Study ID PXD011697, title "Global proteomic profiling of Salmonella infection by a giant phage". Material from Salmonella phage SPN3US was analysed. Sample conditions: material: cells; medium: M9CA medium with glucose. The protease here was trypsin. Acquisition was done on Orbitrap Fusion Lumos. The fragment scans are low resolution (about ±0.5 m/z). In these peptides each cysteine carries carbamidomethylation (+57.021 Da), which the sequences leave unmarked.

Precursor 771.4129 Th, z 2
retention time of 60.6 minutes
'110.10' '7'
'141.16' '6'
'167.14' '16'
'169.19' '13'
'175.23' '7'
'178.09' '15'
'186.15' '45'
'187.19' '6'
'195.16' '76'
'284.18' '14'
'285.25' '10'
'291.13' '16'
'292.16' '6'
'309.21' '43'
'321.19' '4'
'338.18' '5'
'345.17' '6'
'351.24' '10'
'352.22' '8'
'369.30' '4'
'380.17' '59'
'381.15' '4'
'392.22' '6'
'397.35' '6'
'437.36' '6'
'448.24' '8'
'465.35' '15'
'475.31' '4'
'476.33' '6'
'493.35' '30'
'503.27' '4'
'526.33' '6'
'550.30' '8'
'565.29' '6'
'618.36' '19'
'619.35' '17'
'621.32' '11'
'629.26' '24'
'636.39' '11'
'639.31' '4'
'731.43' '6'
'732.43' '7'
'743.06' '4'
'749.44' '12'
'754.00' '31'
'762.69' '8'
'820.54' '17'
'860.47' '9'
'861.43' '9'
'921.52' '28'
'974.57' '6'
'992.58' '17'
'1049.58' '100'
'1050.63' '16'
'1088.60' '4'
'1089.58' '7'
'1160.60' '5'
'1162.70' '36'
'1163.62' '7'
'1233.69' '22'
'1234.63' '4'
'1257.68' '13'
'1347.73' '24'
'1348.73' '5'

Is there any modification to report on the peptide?
No modifications to list.

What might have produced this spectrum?
GHNALGATALAQVYR (99%)

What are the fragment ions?
110.10 (immonium H), 167.14 (a2), 175.23 (y1), 178.09 (b2-NH3), 195.16 (b2), 291.13 (b3-H2O), 309.21 (b3), 321.19 (y2-NH3), 338.18 (y2), 380.17 (b4), 381.15 (b4 13C), 397.35 (b9^2), 437.36 (y3), 465.35 (a5), 475.31 (b5-H2O), 476.33 (b5-NH3), 493.35 (b5), 550.30 (b6), 565.29 (y4), 618.36 (y5-H2O), 621.32 (b7), 636.39 (y5), 731.43 (y6-H2O), 732.43 (y6-NH3), 743.06 (y14^2), 749.44 (y6), 762.69 (prec-H2O^2), 820.54 (y7), 921.52 (y8), 974.57 (y9-H2O), 992.58 (y9), 1049.58 (y10), 1050.63 (y10 13C), 1088.60 (b12-NH3), 1162.70 (y11), 1163.62 (y11 13C), 1233.69 (y12), 1234.63 (y12 13C), 1347.73 (y13), 1348.73 (y13 13C)

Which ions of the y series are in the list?
y1, y2, y3, y4, y5, y6, y7, y8, y9, y10, y11, y12, y13 and y14.

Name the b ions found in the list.
b2, b3, b4, b5, b6, b7 and b9.